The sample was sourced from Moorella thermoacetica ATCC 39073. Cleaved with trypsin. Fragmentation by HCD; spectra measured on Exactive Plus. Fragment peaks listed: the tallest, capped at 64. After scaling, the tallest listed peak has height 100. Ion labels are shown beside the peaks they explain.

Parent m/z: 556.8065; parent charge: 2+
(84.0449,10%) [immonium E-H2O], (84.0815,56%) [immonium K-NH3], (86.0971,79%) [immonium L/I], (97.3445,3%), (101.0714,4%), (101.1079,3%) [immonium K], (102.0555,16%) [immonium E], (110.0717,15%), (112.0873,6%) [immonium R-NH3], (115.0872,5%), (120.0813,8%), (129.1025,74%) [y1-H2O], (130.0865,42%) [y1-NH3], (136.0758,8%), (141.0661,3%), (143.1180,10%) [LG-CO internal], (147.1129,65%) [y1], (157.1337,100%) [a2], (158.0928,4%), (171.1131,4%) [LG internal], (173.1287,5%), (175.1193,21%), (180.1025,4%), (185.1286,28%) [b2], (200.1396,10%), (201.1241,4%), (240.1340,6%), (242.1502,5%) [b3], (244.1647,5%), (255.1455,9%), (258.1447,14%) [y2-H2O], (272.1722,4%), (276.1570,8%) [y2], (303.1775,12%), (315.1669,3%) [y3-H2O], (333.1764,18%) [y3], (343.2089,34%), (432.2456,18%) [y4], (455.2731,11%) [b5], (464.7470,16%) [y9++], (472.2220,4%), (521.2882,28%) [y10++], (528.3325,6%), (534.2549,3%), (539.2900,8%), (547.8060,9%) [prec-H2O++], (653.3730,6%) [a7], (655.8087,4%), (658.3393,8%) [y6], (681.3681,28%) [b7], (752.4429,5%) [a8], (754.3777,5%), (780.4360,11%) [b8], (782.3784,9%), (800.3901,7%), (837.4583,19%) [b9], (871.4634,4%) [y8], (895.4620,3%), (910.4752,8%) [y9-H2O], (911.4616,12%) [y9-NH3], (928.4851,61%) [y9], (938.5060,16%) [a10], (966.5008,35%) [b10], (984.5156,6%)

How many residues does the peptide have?
Number of residues: 11.

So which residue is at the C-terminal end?
K, that is, lysine.

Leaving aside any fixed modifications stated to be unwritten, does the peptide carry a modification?
No.

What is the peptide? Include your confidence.
ALGGRPEVGEK
Chance of being right: 0.99

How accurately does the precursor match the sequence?
m/z calculated: 556.8066. Resulting error: -0.1 ppm.